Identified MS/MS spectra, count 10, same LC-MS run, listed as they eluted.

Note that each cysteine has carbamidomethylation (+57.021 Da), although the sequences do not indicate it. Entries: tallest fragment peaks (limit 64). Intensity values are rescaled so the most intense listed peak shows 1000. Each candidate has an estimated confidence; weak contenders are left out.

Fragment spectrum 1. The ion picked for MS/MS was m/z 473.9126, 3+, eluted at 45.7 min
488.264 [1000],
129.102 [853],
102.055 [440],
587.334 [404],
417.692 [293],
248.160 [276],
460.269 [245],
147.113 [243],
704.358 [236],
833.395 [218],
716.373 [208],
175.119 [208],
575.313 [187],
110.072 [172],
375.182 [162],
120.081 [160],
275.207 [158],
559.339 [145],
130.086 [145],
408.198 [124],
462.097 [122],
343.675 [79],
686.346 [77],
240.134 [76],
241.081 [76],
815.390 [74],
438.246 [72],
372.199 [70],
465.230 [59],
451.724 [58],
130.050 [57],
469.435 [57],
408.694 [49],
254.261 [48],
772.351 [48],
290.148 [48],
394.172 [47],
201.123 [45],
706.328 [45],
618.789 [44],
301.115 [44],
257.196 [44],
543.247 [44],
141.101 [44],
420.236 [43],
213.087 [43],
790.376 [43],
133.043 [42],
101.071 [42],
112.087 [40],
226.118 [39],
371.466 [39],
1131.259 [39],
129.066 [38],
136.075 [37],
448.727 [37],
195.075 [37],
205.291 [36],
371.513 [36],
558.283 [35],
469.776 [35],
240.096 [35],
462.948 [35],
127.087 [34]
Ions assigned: 147.113 is y(1) +K, 275.207 is y(2) +K, 575.313 is y(5) +GNE, 704.358 is y(6) +E, 833.395 is y(7) +E, 375.182 is b(3) +RMS, 488.264 is b(4) +L, 587.334 is b(5) +V, 716.373 is b(6) +E, 451.724 is b(8)++ +EG, 129.102 is y(1)-H2O, 130.086 is y(1)-NH3, 257.196 is y(2)-H2O, 558.283 is y(5)-NH3, 686.346 is y(6)-H2O, 343.675 is y(6)-H2O++, 815.390 is y(7)-H2O, 408.198 is y(7)-H2O++, 408.694 is y(7)-NH3++, 460.269 is a(4), 559.339 is a(5), 201.123 is internal-SL, 301.115 is internal-EGN, 102.055 is immonium E, 112.087 is immonium R-NH3
Interpretation: RMSLVEEGNEKK
Conf.: almost certain
Modified residues: none
Theoretical neutral mass: 1418.7188 Da
Share of listed intensity explained: 66%

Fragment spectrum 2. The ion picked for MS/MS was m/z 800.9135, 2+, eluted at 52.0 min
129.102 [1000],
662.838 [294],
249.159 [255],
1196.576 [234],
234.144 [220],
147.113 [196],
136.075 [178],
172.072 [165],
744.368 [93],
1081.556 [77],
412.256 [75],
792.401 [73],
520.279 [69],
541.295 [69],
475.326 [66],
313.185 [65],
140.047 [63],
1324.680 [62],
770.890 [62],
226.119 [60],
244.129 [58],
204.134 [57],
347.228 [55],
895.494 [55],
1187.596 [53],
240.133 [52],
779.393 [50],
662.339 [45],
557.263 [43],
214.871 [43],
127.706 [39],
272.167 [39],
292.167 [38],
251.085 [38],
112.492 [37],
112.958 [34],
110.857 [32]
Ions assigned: 147.113 is y(1) +K, 234.144 is y(2) +S, 347.228 is y(3) +L, 475.326 is y(4) +K, 895.494 is y(8), 1081.556 is y(10) +GE, 1196.576 is y(11) +D, 1324.680 is y(12) +K, 662.838 is y(12)++, 744.368 is y(13)++ +Y, 520.279 is b(4), 129.102 is y(1)-H2O, 249.159 is a(2), 792.401 is precursor-NH3++, 244.129 is internal-KD, 292.167 is internal-YK, 136.075 is immonium Y
Interpretation: LYKDGEFSADKLSK
Conf.: almost certain
Modified residues: none
Theoretical neutral mass: 1599.8144 Da
Share of listed intensity explained: 73%

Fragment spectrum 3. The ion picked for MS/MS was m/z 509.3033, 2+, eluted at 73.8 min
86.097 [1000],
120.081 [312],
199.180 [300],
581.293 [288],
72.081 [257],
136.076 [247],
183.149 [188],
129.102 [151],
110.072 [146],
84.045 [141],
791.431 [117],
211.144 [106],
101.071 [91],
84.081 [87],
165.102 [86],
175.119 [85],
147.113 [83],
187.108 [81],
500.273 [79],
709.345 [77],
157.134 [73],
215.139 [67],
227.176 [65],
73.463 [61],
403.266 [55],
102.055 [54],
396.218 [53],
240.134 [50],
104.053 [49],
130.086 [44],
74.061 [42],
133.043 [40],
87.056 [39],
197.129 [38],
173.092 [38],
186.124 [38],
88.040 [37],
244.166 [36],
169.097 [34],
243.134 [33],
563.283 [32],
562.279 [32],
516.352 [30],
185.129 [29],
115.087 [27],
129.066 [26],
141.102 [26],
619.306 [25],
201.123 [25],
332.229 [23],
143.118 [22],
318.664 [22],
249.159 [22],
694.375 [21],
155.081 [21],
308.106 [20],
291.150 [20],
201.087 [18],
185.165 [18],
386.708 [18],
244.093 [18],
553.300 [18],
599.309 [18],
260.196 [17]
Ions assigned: 147.113 is y(1) +K, 581.293 is y(5), 291.150 is y(5)++, 694.375 is y(6) +L, 791.431 is y(7) +P, 396.218 is y(7)++, 227.176 is b(2) +II, 129.102 is y(1)-H2O, 130.086 is y(1)-NH3, 563.283 is y(5)-H2O, 516.352 is b(5)-H2O, 199.180 is a(2), 183.149 is internal-IP-CO, 211.144 is internal-IP, 84.081 is immonium K-NH3, 86.097 is immonium L/I, 136.076 is immonium Y
Interpretation: IIPLPSYSK
Conf.: almost certain
Modified residues: none
Theoretical neutral mass: 1016.5906 Da
Share of listed intensity explained: 52%

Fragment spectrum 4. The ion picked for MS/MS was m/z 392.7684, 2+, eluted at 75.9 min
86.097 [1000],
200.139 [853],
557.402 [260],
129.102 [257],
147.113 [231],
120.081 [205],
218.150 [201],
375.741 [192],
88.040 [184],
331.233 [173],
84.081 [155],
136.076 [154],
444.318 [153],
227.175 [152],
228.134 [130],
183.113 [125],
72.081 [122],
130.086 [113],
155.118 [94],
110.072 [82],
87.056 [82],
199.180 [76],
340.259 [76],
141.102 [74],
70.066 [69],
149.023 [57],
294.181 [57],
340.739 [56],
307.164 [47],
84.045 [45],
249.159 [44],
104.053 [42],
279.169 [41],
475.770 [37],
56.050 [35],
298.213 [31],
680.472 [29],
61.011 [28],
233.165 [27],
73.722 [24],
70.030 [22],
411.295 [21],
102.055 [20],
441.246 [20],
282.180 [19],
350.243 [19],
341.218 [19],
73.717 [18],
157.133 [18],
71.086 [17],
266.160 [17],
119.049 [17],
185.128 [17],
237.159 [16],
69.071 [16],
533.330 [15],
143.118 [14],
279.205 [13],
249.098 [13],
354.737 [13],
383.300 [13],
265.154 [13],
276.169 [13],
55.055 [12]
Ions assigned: 147.113 is y(1) +K, 218.150 is y(2) +A, 331.233 is y(3) +L, 444.318 is y(4) +L, 557.402 is y(5) +L, 279.205 is y(5)++, 228.134 is b(2) +NI, 341.218 is b(3) +L, 129.102 is y(1)-H2O, 130.086 is y(1)-NH3, 87.056 is a(1), 200.139 is a(2), 157.133 is internal-LA-CO, 185.128 is internal-LA, 199.180 is internal-IL-CO, 227.175 is internal-IL, 298.213 is internal-LLA, 340.259 is internal-ILL, 411.295 is internal-LLLA, 84.081 is immonium K-NH3, 86.097 is immonium L/I
Interpretation: NILLLAK
Conf.: almost certain
Modified residues: none
Theoretical neutral mass: 783.5218 Da
Share of listed intensity explained: 65%

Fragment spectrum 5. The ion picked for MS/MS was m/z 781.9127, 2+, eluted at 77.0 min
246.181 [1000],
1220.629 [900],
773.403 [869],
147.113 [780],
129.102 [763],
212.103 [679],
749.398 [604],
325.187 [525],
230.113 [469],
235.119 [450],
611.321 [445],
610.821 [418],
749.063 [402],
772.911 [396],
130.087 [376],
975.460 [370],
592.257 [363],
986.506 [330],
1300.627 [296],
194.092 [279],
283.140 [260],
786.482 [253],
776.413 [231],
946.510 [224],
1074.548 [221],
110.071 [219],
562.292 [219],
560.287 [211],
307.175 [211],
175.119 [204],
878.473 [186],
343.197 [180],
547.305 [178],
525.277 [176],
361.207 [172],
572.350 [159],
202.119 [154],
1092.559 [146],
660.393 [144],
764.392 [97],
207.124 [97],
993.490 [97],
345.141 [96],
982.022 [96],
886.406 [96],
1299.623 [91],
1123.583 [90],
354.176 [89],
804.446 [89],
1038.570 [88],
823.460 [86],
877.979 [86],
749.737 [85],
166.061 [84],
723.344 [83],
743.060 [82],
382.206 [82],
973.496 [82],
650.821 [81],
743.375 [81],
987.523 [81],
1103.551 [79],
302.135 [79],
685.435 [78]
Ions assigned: 147.113 is y(1) +K, 246.181 is y(2) +V, 361.207 is y(3) +D, 547.305 is y(5) +SV, 660.393 is y(6) +L, 823.460 is y(7) +Y, 1123.583 is y(9) +HY, 562.292 is y(9)++, 1220.629 is y(10) +P, 610.821 is y(10)++, 230.113 is b(2) +QT, 343.197 is b(3) +I, 1103.551 is b(9), 129.102 is y(1)-H2O, 130.087 is y(1)-NH3, 212.103 is b(2)-H2O, 325.187 is b(3)-H2O, 560.287 is b(5)-NH3, 723.344 is b(6)-NH3, 886.406 is b(7)-NH3, 1300.627 is b(11)-NH3, 202.119 is a(2), 772.911 is precursor-H2O++, 773.403 is precursor-NH3++, 207.124 is internal-PH-CO, 235.119 is internal-PH, 302.135 is internal-SVD, 110.071 is immonium H, 611.321 is y(10)++ isotope
Interpretation: QTIPHYYLSVDVK
Conf.: almost certain
Modified residues: none
Theoretical neutral mass: 1561.8140 Da
Share of listed intensity explained: 63%
Probable second peptide in the scan: VPNAAHFVVNKEDHTLGNLLR, 3+, precursor 782.09. Ions: 175.119 is y(1), 382.206 is b(4), 572.350 is y(5), 685.435 is y(6), 786.482 is y(7), 1038.570 is y(9)

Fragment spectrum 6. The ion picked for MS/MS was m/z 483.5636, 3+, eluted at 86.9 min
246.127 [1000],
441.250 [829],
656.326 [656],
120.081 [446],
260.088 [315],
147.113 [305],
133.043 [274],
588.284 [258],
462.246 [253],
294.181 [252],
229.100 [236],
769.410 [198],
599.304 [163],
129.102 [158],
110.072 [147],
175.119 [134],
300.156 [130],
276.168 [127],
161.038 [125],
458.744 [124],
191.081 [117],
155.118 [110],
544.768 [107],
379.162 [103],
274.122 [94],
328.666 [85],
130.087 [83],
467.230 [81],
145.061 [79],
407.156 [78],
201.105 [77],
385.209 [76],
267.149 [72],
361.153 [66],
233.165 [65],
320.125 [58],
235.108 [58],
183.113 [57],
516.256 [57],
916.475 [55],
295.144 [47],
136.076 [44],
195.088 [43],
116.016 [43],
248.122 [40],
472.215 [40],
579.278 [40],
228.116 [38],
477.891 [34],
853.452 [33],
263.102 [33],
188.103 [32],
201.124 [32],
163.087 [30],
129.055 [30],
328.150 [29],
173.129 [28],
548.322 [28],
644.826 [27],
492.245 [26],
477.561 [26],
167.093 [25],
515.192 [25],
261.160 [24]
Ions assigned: 175.119 is y(1) +R, 276.168 is y(2) +T, 462.246 is y(3) +W, 599.304 is y(4) +H, 300.156 is y(4)++, 656.326 is y(5) +G, 328.666 is y(5)++, 769.410 is y(6) +L, 385.209 is y(6)++, 916.475 is y(7) +F, 458.744 is y(7)++, 516.256 is y(8)++ +D, 544.768 is y(9)++ +G, 588.284 is y(10)++ +S, 644.826 is y(11)++ +L, 274.122 is b(2) +CL, 361.153 is b(3) +S, 579.278 is y(10)-H2O++, 515.192 is b(5)-H2O, 133.043 is a(1), 246.127 is a(2), 477.561 is precursor-H2O+++, 477.891 is precursor-NH3+++, 145.061 is internal-SG, 167.093 is internal-GH-CO, 173.129 is internal-LS-CO, 183.113 is internal-LS-H2O, 195.088 is internal-GH, 201.124 is internal-LS, 233.165 is internal-FL-CO, 235.108 is internal-DF-CO, 260.088 is internal-SGD, 261.160 is internal-FL, 263.102 is internal-DF, 320.125 is internal-GDF, 407.156 is internal-SGDF, 110.072 is immonium H, 120.081 is immonium F
Interpretation: CLSGDFLGHWTR
Conf.: almost certain
Modified residues: only the fixed ones
Theoretical neutral mass: 1447.6667 Da
Share of listed intensity explained: 65%

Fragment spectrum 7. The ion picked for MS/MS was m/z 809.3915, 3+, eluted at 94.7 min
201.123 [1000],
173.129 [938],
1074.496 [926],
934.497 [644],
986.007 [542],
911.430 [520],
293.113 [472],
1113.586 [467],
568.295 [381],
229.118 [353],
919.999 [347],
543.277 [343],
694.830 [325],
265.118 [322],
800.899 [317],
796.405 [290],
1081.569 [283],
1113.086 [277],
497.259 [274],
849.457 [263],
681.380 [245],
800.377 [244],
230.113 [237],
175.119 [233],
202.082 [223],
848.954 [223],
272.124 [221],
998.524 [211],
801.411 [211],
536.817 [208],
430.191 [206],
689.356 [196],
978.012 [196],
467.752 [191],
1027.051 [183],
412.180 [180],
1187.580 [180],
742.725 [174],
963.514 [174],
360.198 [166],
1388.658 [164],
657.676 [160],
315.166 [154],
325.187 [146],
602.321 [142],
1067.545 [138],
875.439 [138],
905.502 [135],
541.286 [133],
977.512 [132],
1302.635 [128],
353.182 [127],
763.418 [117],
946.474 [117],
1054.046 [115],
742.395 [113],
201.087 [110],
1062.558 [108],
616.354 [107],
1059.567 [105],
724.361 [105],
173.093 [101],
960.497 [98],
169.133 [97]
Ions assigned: 175.119 is y(1) +R, 602.321 is y(5), 689.356 is y(6) +S, 875.439 is y(7) +W, 946.474 is y(8) +A, 1059.567 is y(9) +I, 986.007 is y(18)++, 657.676 is y(18)+++, 1067.545 is y(19)++ +Y, 293.113 is b(2) +YE, 763.418 is y(14)-H2O++, 848.954 is y(16)-NH3++, 265.118 is a(2), 849.457 is y(16)-NH3++ isotope
Interpretation: YEYPCIGGAIKDIAWSPDSKR
Conf.: highly likely
Modified residues: only the fixed ones
Theoretical neutral mass: 2425.1736 Da
Share of listed intensity explained: 19%

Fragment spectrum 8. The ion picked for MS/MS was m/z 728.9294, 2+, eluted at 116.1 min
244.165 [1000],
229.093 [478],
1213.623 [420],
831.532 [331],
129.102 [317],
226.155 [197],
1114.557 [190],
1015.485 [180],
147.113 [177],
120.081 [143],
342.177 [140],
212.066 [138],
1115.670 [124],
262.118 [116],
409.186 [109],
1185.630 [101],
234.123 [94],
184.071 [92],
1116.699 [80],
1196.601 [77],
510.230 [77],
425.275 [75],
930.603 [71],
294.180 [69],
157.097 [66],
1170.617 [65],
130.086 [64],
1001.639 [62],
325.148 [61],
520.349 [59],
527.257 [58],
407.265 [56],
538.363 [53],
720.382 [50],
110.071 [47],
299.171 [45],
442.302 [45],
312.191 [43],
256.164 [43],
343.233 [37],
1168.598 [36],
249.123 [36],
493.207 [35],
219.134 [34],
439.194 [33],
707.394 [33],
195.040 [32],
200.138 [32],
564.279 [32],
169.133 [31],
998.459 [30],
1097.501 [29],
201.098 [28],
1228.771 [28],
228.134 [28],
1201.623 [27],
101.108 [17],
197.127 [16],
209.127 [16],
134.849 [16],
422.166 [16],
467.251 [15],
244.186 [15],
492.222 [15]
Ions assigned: 147.113 is y(1) +K, 294.180 is y(2) +F, 407.265 is y(3) +L, 520.349 is y(4) +L, 831.532 is y(7) +PTL, 930.603 is y(8) +V, 1001.639 is y(9) +A, 1228.771 is y(11) +IN, 229.093 is b(2) +NN, 342.177 is b(3) +I, 527.257 is b(5) +NA, 129.102 is y(1)-H2O, 130.086 is y(1)-NH3, 212.066 is b(2)-NH3, 325.148 is b(3)-NH3, 439.194 is b(4)-NH3, 510.230 is b(5)-NH3, 201.098 is a(2), 299.171 is internal-INA, 312.191 is internal-PTL, 425.275 is internal-PTLL, 538.363 is internal-PTLLL, 101.108 is immonium K, 120.081 is immonium F
Interpretation: NNINAVPTLLLFK
Conf.: almost certain
Modified residues: none
Theoretical neutral mass: 1455.8449 Da
Share of listed intensity explained: 42%

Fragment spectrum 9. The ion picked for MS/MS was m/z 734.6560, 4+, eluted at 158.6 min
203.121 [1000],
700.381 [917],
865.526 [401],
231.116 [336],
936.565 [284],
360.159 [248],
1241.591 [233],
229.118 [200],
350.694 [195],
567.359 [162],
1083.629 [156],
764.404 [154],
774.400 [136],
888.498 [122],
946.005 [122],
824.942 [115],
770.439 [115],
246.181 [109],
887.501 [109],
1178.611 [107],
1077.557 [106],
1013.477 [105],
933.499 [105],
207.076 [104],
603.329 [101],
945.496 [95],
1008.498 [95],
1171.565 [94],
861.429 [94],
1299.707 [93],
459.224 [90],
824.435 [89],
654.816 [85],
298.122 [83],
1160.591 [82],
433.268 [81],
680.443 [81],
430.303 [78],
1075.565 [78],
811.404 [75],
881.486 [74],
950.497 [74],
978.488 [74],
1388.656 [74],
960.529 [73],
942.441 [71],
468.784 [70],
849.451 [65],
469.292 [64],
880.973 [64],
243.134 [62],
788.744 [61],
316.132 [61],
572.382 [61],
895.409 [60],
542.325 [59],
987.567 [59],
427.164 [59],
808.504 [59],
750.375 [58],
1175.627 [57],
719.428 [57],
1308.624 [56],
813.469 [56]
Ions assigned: 774.400 is y(7), 861.429 is y(8) +S, 1008.498 is y(9) +F, 1171.565 is y(10) +Y, 1308.624 is y(11) +H, 654.816 is y(11)++, 824.435 is y(14)++ +LLL, 880.973 is y(15)++ +L, 945.496 is y(16)++ +E, 770.439 is b(8), 933.499 is b(9) +Y, 1175.627 is b(11) +LE, 824.942 is y(14)++ isotope, 946.005 is y(16)++ isotope
Interpretation: AKGDLLTAYLELLLLHYFSPSNDITK
Conf.: highly likely
Modified residues: none
Theoretical neutral mass: 2934.5743 Da
Share of listed intensity explained: 15%

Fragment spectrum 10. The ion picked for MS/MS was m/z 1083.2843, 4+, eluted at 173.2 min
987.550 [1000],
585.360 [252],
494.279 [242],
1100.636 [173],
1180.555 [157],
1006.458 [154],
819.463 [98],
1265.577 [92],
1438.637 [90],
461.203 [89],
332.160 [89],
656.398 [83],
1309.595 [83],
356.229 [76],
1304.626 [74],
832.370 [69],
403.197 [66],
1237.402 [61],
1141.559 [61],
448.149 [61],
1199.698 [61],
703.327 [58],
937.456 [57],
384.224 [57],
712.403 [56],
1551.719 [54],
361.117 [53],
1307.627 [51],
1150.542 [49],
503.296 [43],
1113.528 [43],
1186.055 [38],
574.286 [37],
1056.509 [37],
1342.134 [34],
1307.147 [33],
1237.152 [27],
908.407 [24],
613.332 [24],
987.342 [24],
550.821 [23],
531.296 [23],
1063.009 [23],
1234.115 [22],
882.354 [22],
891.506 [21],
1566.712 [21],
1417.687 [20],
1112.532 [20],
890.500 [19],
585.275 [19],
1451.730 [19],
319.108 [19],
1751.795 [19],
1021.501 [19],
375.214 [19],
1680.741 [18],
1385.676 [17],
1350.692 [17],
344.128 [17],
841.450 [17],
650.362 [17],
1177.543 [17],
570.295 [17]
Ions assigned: 585.360 is y(5), 656.398 is y(6) +A, 819.463 is y(7) +Y, 890.500 is y(8) +A, 987.550 is y(9) +P, 494.279 is y(9)++, 1100.636 is y(10) +I, 550.821 is y(10)++, 1199.698 is y(11) +V, 1141.559 is y(30)+++, 384.224 is b(5), 531.296 is b(6) +F, 908.407 is b(9) +FDD, 1021.501 is b(10) +L, 1150.542 is b(11) +E, 1265.577 is b(12) +D, 1112.532 is b(20)++, 1186.055 is b(21)++ +F, 1177.543 is b(21)-NH3++, 1342.134 is b(24)-NH3++, 356.229 is a(5), 503.296 is a(6), 319.108 is internal-SCA, 332.160 is internal-PAY, 361.117 is internal-CAE, 403.197 is internal-PAYA, 448.149 is internal-ESCA, 613.332 is internal-PAYAPI, 891.506 is y(8) isotope
Interpretation: GVGGIFFDDLEDPTEEKLFNFLESCAEAVIPAYAPIVEK
Conf.: highly likely
Modified residues: only the fixed ones
Theoretical neutral mass: 4329.1079 Da
Share of listed intensity explained: 65%

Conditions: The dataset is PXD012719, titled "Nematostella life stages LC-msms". Source species: Nematostella vectensis. Digested with trypsin. The peptide ions were fragmented by HCD; the mass spectrometer was Q Exactive.